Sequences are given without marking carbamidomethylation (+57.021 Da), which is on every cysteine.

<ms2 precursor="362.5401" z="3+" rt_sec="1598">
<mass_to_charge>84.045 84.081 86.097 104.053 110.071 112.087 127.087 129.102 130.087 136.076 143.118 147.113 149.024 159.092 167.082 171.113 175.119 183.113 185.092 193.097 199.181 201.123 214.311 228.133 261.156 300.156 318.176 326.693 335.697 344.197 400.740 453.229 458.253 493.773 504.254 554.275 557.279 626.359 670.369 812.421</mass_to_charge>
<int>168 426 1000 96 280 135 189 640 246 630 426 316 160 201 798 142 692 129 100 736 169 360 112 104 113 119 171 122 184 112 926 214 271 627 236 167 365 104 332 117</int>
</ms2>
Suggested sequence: VADLIQRDR
Reliability: almost certain
Elemental formula: C45H80N16O15
Calculated mass: 1084.5989 Da
Error: -0.4 ppm
From protein: aldehyde dehydrogenase (NAD(+)) (DPMN_103504, A0A9D4HA63)
Location: 111-119
Taxon: Dreissena polymorpha
Measured neutral mass: 1084.598 Da
Order not fixed by the main ion series: I5-D8
Peaks accounted for: imm. Q-NH3 = 84.045 | imm. L/I = 86.097 | imm. R-NH3 = 112.087 | a2+ = 143.118 | b2+ = 171.113 | y1+ = 175.119 | internal ADL = 300.156 | y5++ = 344.197 | y6++ = 400.740 | y7++ = 458.253 | y8++ = 493.773 | y4-NH3+ = 557.279 | y5-NH3+ = 670.369

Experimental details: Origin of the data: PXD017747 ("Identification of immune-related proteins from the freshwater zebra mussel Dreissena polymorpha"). The sample was sourced from Dreissena polymorpha. Protease for the digest: trypsin. For these measurements the instrument was Q Exactive HF.